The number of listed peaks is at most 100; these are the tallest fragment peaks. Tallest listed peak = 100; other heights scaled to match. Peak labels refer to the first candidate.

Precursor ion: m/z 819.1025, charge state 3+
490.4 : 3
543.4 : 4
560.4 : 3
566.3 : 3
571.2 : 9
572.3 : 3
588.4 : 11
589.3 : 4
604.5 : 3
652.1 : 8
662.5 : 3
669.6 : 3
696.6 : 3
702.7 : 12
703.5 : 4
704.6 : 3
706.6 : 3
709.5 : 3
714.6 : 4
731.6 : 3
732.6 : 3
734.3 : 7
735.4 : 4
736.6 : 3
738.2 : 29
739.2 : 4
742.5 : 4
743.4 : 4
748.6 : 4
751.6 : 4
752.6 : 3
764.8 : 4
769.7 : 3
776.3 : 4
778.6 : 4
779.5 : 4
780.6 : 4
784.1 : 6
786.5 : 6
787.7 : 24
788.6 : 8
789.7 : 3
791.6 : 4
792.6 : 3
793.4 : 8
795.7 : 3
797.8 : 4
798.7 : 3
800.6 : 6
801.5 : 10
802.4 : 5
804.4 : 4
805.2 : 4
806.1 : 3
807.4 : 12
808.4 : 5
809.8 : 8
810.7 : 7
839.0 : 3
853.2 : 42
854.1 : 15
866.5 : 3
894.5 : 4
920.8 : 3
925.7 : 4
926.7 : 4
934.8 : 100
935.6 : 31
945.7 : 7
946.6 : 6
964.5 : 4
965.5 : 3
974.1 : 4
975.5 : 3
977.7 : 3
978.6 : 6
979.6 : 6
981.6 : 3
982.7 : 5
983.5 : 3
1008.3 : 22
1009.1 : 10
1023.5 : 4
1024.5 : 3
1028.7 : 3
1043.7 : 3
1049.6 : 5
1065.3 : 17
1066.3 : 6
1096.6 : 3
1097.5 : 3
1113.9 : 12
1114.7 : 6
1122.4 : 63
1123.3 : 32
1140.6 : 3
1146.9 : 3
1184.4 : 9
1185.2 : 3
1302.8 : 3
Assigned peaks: 977.7 y8, 1302.8 y11 +PEV, 702.7 y12++ +T, 738.2 y13++ +A, 787.7 y14++ +V, 853.2 y15++ +M, 934.8 y16++ +Y, 1008.3 y17++ +F, 1065.3 y18++ +N, 1122.4 y19++ +N, 588.4 b5, 981.6 b8 +YMV, 571.2 b5-NH3, 572.3 b5-NH3 isotope, 589.3 b5 isotope
Peptide: VINNFYMVATPEVYITKPVEK
Certainty: almost certain, 99%
Elemental formula: C115H179N25O32S; Error: -0.5 ppm; Intensity explained: 44%; Cleavages seen: 10 of 20; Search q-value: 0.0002; Residues the ladder does not order: V1-I2, P11-V13, Y14-K21

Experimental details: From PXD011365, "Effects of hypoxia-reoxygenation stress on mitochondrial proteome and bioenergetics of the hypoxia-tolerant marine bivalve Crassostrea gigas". The material is from Magallana gigas. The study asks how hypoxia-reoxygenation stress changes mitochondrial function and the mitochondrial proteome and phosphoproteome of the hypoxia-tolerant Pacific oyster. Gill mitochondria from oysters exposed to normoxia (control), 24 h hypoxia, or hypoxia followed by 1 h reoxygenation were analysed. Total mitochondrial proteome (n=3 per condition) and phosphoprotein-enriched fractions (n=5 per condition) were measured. Recorded for this sample: material: gill mitochondria; extract: phosphoprotein-enriched mitochondrial proteins. The protein sample was treated with trypsin for digestion. Fragment tolerance: 0.5 m/z.